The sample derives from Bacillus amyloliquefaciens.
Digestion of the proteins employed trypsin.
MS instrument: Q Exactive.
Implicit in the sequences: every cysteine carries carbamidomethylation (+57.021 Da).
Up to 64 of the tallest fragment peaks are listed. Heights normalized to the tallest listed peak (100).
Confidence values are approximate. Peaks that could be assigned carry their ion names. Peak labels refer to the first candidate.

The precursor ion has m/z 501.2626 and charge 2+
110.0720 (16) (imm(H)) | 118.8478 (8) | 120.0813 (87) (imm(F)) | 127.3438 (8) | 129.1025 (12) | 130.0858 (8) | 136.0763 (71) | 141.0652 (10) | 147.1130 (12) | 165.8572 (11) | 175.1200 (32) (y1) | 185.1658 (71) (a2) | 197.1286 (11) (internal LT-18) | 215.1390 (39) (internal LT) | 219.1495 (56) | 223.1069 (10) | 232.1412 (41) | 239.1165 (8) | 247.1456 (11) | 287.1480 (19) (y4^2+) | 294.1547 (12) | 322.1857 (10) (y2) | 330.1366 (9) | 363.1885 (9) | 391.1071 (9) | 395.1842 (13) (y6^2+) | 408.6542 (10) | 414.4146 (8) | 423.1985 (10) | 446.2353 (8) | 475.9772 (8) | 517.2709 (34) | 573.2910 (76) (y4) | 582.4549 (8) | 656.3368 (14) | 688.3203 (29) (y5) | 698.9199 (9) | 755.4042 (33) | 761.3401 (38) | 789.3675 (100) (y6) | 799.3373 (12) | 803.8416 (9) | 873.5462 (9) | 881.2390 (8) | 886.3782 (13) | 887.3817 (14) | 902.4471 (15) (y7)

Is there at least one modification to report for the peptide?
Modifications to report: none.

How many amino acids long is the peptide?
It has 8 residues.

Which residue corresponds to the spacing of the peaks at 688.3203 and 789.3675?
gap=101.0472; residue=threonine (T); residue mass=101.0477

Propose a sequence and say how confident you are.
VLTDHNFR (very high)

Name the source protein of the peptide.
Cyclic di-AMP receptor DarA (darA, A0A0D7XPJ4), residues 19 to 26.